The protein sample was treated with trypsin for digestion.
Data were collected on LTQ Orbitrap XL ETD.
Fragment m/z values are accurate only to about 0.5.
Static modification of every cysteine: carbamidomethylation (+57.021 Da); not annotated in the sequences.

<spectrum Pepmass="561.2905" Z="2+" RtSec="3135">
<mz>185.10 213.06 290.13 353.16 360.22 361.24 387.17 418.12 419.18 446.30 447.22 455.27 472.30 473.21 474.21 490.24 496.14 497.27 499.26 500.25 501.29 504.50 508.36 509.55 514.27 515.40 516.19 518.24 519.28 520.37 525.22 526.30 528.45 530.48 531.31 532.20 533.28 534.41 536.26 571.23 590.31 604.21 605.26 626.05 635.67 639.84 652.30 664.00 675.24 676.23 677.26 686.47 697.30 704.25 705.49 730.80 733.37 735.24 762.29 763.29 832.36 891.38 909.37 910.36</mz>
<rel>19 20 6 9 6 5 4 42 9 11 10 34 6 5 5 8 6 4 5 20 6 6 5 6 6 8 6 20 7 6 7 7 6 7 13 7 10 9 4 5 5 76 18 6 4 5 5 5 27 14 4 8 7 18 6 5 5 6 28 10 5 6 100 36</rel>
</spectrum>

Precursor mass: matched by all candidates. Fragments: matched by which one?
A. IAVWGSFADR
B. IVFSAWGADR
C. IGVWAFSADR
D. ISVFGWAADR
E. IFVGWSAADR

B

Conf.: very high, 99%
Assignments:
290.13  y2 +DR
418.12  y4 +GA
604.21  y5 +W
675.24  y6 +A
762.29  y7 +S
909.37  y8 +F
455.27  y8++
213.06  b2 +IV
360.22  b3 +F
447.22  b4 +S
518.24  b5 +A
704.25  b6 +W
832.36  b8 +GA
891.38  y8-H2O
446.30  y8-H2O++
500.25  b5-H2O
185.10  a2
490.24  a5
733.37  a7
501.29  b5-H2O isotope
519.28  b5 isotope
605.26  y5 isotope
676.23  y6 isotope
763.29  y7 isotope
910.36  y8 isotope